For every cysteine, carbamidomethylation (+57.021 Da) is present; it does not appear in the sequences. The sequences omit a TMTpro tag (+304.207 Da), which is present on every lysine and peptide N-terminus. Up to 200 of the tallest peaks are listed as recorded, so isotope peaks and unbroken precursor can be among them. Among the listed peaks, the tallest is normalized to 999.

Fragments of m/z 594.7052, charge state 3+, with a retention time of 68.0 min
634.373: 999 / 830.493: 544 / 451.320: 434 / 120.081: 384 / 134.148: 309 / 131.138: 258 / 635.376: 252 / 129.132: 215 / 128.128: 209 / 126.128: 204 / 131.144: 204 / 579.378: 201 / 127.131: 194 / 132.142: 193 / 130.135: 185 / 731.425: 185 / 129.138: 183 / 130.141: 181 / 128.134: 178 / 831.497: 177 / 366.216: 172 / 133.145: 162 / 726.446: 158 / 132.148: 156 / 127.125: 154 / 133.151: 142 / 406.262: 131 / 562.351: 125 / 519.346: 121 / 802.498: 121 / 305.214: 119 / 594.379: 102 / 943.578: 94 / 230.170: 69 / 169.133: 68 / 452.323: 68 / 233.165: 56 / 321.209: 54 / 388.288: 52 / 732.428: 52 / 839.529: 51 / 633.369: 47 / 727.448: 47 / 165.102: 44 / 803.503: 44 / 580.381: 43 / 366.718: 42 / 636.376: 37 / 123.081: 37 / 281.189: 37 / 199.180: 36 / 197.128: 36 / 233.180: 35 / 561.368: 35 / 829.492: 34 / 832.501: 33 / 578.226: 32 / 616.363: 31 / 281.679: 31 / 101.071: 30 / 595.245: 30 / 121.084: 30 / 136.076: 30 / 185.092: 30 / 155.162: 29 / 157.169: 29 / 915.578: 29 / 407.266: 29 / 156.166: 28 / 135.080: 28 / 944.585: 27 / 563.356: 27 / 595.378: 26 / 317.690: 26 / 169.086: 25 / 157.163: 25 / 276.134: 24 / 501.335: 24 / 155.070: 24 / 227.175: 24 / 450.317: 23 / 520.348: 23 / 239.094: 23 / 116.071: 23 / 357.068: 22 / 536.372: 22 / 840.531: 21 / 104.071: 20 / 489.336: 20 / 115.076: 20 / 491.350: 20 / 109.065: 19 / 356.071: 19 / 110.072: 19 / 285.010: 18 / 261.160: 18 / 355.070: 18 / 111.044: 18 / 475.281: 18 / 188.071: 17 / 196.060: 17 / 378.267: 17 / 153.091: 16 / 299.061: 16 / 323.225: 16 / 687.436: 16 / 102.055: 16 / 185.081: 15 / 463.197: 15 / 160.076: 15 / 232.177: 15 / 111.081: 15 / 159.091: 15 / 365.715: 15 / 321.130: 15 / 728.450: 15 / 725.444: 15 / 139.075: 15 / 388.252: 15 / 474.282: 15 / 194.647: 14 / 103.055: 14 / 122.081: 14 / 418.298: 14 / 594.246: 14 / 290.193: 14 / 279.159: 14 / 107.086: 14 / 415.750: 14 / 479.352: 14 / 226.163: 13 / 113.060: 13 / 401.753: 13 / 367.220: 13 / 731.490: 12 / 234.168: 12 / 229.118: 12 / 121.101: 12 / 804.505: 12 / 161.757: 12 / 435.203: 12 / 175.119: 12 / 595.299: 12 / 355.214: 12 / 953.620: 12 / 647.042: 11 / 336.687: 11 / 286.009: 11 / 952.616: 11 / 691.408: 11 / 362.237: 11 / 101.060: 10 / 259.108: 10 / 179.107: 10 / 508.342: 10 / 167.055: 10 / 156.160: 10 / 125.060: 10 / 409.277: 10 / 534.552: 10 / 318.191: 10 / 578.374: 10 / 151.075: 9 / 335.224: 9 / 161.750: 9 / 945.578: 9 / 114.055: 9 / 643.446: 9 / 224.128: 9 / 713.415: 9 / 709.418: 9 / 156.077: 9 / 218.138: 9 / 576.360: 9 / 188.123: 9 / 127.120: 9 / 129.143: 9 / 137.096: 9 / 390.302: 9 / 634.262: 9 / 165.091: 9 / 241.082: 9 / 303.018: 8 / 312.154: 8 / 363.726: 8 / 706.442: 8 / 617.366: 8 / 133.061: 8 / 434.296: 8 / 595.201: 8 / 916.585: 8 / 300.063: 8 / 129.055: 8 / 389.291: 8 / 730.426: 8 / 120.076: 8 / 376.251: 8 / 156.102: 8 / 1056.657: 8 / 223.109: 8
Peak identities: y_1 +K at 451.320 | y_1^2+ at 226.163 | y_2 +Q at 579.378 | y_2^2+ at 290.193 | y_3 +F at 726.446 | y_3^2+ at 363.726 | y_4 +L at 839.529 | y_5 +I at 952.616 | b_1 +T at 406.262 | b_2 +I at 519.346 | b_3 +D at 634.373 | b_4 +P at 731.425 | b_5 +V at 830.493 | b_6 +I at 943.578 | b_7 +L at 1056.657 | y_1-17 at 434.296 | y_2-18 at 561.368 | y_2-17 at 562.351 | y_2-17^2+ at 281.679 | y_3-17 at 709.418 | y_3-17^2+ at 355.214 | b_2-18 at 501.335 | b_3-18 at 616.363 | b_4-18 at 713.415 | a_1 at 378.267 | a_2 at 491.350 | a_5 at 802.498 | a_6 at 915.578 | internal PV-28 at 169.133 | internal PV at 197.128 | internal IL-28 at 199.180 | internal IL at 227.175 | internal ID at 229.118 | internal LF-28 at 233.165 | internal LF at 261.160 | internal FQ at 276.134 | internal DPV at 312.154 | imm(Q) at 101.071 | imm(F) at 120.081 | cleaved tag at 305.214 | tag reporter at 126.128 | tag reporter at 127.120 | tag reporter at 127.125 | tag reporter at 127.131 | tag reporter at 128.128 | tag reporter at 128.134 | tag reporter at 129.132 | tag reporter at 129.138 | tag reporter at 129.143 | tag reporter at 130.135 | tag reporter at 130.141 | tag reporter at 131.138 | tag reporter at 131.144 | tag reporter at 132.142 | tag reporter at 132.148 | tag reporter at 133.145 | tag reporter at 133.151 | tag reporter at 134.148 | imm(F) M+1 at 121.084 | internal LF-28 M+1 at 234.168 | b_1 M+1 at 407.266 | y_1 M+1 at 452.323 | b_2 M+1 at 520.348 | y_2-17 M+1 at 563.356 | y_2 M+1 at 580.381 | b_3-18 M+1 at 617.366 | b_3 M+1 at 635.376 | b_3 M+2 at 636.376 | y_3 M+1 at 727.448 | y_3 M+2 at 728.450 | b_4 M+1 at 732.428 | a_5 M+1 at 803.503 | a_5 M+2 at 804.505 | b_5 M+1 at 831.497 | b_5 M+2 at 832.501 | y_4 M+1 at 840.531 | a_6 M+1 at 916.585 | b_6 M+1 at 944.585 | y_5 M+1 at 953.620
Proposed peptide: TIDPVILFQK
Chance of being right: 0.99
Modifications: only the fixed ones
Molecular formula: C72[13C]14H142N14[15N]4O21
Theoretical neutral mass: 1781.0948 Da
Mass error: -0.6 ppm
Matched intensity: 78%
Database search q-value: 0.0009
Protein's organism: Homo sapiens
Precursor neutral mass: 1781.094 Da
Termini: one end was not made by the enzyme

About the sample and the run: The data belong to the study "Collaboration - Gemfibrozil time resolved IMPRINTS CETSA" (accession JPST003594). The sample analysed here came from Homo sapiens. The proteins were cleaved with trypsin. Acquisition: HCD on Q Exactive.